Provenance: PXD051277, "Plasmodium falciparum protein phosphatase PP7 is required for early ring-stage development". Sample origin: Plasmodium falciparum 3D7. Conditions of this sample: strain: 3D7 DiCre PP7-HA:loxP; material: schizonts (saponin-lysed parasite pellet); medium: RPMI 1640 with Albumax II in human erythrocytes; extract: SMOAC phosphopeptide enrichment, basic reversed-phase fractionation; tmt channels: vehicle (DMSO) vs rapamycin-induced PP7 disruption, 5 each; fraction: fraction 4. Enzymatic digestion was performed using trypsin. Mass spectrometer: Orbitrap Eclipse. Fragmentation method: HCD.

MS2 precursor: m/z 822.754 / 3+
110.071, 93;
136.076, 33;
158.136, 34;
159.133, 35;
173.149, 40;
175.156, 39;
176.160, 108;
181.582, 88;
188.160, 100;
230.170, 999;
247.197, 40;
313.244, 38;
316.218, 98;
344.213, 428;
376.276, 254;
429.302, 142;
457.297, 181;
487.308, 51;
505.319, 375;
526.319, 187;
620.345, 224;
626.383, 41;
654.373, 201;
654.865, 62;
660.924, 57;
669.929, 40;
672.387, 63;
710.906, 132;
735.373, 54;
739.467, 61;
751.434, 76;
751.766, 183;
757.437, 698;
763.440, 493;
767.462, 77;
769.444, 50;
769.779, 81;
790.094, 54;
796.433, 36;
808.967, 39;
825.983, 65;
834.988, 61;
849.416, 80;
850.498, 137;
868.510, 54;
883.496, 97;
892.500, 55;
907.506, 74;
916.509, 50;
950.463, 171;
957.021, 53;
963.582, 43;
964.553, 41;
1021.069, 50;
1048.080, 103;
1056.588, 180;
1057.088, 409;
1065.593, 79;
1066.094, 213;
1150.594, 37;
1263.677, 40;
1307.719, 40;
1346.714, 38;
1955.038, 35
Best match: [+229.1629]-NIS[+79.9663]QIT[+79.9663]IK[+229.1629]TNDDEK[+229.1629]
Est. probability: 90%
Other contenders: [+229.1629]-NIS[+79.9663]QITIK[+229.1629]T[+79.9663]NDDEK[+229.1629] (prob. 10%)
The doubt is over which residue is modified.
Molecular formula: C91[13C]12H177N22[15N]3O39P2; Explained intensity: 43%; Bonds covered: 10 of 13; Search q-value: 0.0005; Source protein: CCAAT-box DNA binding protein subunit B (PF3D7_0618000, C6KT20); Species: Plasmodium falciparum; Observed mass: 2465.240 Da; Residues the ladder does not order: S3-T6
Identified fragments (top candidate):
110.071, 93 "?";
136.076, 33 "?";
158.136, 34 "?";
159.133, 35 "?";
173.149, 40 "?";
175.156, 39 "?";
176.160, 108 "?";
181.582, 88 "?";
188.160, 100 "?";
230.170, 999 "intact tag";
247.197, 40 "?";
313.244, 38 "?";
316.218, 98 "a1";
344.213, 428 "b1";
376.276, 254 "y1";
429.302, 142 "a2";
457.297, 181 "b2";
487.308, 51 "y2-H2O";
505.319, 375 "y2";
526.319, 187 "b3-H3PO4";
620.345, 224 "y3";
626.383, 41 "?";
654.373, 201 "?";
654.865, 62 "?";
660.924, 57 "?";
669.929, 40 "?";
672.387, 63 "?";
710.906, 132 "y8^2+";
735.373, 54 "y4";
739.467, 61 "?";
751.434, 76 "?";
751.766, 183 "?";
757.437, 698 "?";
763.440, 493 "?";
767.462, 77 "b5-H3PO4";
769.444, 50 "?";
769.779, 81 "?";
790.094, 54 "precursor-H3PO4^3+";
796.433, 36 "?";
808.967, 39 "y10-H3PO4^2+";
825.983, 65 "?";
834.988, 61 "?";
849.416, 80 "y5";
850.498, 137 "?";
868.510, 54 "?";
883.496, 97 "?";
892.500, 55 "?";
907.506, 74 "?";
916.509, 50 "?";
950.463, 171 "y6";
957.021, 53 "?";
963.582, 43 "?";
964.553, 41 "?";
1021.069, 50 "?";
1048.080, 103 "?";
1056.588, 180 "?";
1057.088, 409 "?";
1065.593, 79 "?";
1066.094, 213 "?";
1150.594, 37 "?";
1263.677, 40 "?";
1307.719, 40 "y7";
1346.714, 38 "?";
1955.038, 35 "?"